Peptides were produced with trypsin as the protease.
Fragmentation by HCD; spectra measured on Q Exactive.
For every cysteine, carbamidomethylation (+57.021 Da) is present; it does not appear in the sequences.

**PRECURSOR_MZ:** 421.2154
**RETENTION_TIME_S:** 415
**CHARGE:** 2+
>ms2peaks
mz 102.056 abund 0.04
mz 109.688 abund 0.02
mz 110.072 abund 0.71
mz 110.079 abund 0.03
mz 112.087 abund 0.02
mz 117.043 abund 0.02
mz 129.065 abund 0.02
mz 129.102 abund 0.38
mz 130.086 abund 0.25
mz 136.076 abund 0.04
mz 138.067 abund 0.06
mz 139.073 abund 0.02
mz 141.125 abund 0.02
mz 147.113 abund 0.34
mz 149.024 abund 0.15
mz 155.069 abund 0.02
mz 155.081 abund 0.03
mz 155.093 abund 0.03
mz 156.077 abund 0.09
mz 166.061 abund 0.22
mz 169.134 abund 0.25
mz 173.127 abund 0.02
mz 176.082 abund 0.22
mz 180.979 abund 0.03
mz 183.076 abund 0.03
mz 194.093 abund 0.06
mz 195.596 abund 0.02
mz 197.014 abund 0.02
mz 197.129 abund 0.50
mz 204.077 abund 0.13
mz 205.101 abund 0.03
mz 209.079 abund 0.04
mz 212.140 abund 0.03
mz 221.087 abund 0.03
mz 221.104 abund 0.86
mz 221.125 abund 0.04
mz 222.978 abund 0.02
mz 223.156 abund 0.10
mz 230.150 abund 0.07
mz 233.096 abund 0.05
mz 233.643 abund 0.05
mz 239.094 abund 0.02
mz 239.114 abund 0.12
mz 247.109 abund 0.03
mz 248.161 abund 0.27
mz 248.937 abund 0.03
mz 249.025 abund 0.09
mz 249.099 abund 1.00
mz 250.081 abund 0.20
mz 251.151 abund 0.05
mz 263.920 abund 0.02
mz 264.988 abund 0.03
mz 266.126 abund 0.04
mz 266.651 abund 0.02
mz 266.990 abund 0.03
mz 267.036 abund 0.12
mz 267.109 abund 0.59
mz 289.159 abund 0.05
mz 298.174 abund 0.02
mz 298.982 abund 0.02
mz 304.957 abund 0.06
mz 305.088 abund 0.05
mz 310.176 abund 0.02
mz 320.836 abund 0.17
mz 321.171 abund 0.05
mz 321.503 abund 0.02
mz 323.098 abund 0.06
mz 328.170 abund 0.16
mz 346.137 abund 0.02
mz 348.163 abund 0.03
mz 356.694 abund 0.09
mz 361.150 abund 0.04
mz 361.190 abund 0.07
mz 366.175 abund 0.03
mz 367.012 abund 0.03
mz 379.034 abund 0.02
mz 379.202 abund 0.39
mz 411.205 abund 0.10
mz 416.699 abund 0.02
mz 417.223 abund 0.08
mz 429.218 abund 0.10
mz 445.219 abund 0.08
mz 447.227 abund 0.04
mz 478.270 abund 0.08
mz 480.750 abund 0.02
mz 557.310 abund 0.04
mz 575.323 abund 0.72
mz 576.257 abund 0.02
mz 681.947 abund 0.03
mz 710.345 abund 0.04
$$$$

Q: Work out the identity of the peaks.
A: y1 +K (147.113), y2 +T (248.161), y3 +M (379.202), y4 +V (478.270), y5 +P (575.323), y6 2+ +H (356.694), b2 +EH (267.109), b6 2+ (348.163), y1-H2O (129.102), y1-NH3 (130.086), y2-H2O (230.150), y3-H2O (361.190), y5-H2O (557.310), b2-H2O (249.099), b4-H2O (445.219), b5-H2O (576.257), a1 (102.056), a2 (239.114), int. PV-CO (169.134), int. PV (197.129), int. MT-CO (205.101), int. MT (233.096), int. PVM (328.170), int. PVMT (429.218), H immonium (110.072)

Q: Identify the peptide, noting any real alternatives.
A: EHPVMTK (prob. 99%)

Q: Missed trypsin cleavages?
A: None.